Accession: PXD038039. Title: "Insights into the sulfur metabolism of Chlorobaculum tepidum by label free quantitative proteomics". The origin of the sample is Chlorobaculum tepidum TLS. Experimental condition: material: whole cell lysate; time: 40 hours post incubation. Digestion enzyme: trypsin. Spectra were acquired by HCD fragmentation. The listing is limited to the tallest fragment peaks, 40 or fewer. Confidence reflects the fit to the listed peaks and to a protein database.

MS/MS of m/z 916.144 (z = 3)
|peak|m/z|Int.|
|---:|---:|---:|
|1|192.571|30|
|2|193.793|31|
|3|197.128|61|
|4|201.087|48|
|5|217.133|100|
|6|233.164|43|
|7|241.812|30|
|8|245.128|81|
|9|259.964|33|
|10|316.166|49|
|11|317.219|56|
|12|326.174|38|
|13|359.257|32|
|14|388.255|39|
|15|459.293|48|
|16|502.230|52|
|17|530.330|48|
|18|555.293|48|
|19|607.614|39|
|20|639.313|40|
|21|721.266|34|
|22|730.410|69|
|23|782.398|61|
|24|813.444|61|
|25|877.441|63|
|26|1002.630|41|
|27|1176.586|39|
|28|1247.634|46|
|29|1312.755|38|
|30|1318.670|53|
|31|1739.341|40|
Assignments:
| m/z | ion |
|---|---|
| 730.410 | y8 |
| 877.441 | y9 |
| 813.444 | y9-CH4SO |
| 317.219 | y3 |
| 1318.670 | y14 |
| 502.230 | PFAAD internal |
| 316.166 | APF internal |
| 530.330 | y6 |
| 555.293 | PAPFAA internal |
| 201.087 | b2 |
| 459.293 | y5 |
| 1247.634 | y13 |
| 639.313 | b7-H2O |
| 388.255 | y4 |
| 1176.586 | y12 |
Putative peptide: AEANATVIFVPAPFAADAIM[Oxidation]EAAAAGLK
How sure: high
Mods: oxidation on M20 | Formula: C124H196N30O38S | Residues the ladder does not order: A1-E2, A3-F14, D17-I19, E21-A22, G26-K28